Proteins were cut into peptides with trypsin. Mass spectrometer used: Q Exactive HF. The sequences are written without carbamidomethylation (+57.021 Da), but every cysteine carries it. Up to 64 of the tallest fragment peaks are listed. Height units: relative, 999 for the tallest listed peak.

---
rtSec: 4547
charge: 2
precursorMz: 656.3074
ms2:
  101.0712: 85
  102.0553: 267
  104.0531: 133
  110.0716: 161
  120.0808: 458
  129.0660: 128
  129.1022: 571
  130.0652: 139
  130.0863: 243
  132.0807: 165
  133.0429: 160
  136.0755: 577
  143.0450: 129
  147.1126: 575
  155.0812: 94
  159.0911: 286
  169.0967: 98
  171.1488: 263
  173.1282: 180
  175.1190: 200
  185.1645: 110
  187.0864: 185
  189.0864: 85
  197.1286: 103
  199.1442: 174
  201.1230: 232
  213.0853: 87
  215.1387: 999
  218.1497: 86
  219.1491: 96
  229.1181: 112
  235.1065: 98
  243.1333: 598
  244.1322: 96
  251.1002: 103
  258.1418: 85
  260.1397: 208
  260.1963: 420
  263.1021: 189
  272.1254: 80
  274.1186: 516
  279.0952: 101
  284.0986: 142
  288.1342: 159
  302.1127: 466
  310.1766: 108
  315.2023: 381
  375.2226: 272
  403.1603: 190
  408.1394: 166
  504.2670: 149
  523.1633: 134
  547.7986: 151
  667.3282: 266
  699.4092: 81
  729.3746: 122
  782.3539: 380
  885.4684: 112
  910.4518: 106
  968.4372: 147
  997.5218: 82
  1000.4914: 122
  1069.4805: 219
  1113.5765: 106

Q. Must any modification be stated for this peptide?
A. None to report.

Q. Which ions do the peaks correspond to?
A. {"147.1126": "y1", "260.1963": "y2", "375.2226": "y3", "504.2670": "y4", "667.3282": "y5", "782.3539": "y6", "968.4372": "y7", "1069.4805": "y8", "243.1333": "b2", "129.1022": "y1-H2O", "130.0863": "y1-NH3", "215.1387": "a2", "403.1603": "internal-TWD", "408.1394": "internal-DYE", "523.1633": "internal-DYED", "102.0553": "imm E", "136.0755": "imm Y", "159.0911": "imm W"}

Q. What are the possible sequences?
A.
1. IETWDYEDLK, 0.99

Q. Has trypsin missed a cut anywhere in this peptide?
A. No.

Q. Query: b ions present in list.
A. b2.

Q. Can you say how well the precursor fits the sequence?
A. The theoretical value, m/z 656.3088, yields a relative error of -2.1 ppm.